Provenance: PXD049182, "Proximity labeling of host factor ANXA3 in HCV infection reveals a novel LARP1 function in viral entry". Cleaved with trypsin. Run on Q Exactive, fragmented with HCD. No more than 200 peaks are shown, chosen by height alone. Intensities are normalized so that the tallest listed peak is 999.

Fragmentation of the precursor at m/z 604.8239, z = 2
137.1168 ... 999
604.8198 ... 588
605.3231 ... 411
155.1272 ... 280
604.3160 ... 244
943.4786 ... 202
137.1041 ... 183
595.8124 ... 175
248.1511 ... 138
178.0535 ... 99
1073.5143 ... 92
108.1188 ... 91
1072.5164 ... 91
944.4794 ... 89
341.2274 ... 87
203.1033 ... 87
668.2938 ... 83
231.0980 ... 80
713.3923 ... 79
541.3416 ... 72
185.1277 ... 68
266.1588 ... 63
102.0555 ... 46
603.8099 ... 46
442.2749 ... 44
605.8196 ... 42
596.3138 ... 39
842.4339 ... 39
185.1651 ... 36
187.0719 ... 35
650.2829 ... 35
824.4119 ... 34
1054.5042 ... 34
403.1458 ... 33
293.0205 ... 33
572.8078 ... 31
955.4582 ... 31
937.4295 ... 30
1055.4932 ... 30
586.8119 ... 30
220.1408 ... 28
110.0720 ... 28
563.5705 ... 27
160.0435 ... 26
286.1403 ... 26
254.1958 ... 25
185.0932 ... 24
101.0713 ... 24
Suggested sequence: K(+8)ETEGDVTSVK(+8)
ID confidence: 0.99
Formula: C37[13C]12H85N9[15N]4O21
Theoretical neutral mass: 1207.6267 Da
Intensity explained: 80%
Bond coverage: 9 of 10
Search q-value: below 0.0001
Observed mass: 1207.633 Da
Peak assignments:
155.1272 → y1 +K(+8)
254.1958 → y2 +V
341.2274 → y3 +S
442.2749 → y4 +T
541.3416 → y5 +V
713.3923 → y7 +GD
842.4339 → y8 +E
943.4786 → y9 +T
1072.5164 → y10 +E
266.1588 → b2 +K(+8)E
668.2938 → b6
955.4582 → b9 +VTS
1054.5042 → b10 +V
137.1168 → y1-H2O
824.4119 → y8-H2O
1055.4932 → y10-NH3
248.1511 → b2-H2O
650.2829 → b6-H2O
937.4295 → b9-H2O
595.8124 → p-H2O 2+
604.8198 → p 2+
187.0719 → int(EG)
203.1033 → int(ET-CO)
231.0980 → int(ET)
403.1458 → int(TEGD)
102.0555 → Imm-E
596.3138 → p-H2O 2+ 13C
605.3231 → p 2+ 13C
605.8196 → p 2+ 13C2
944.4794 → y9 13C
1073.5143 → y10 13C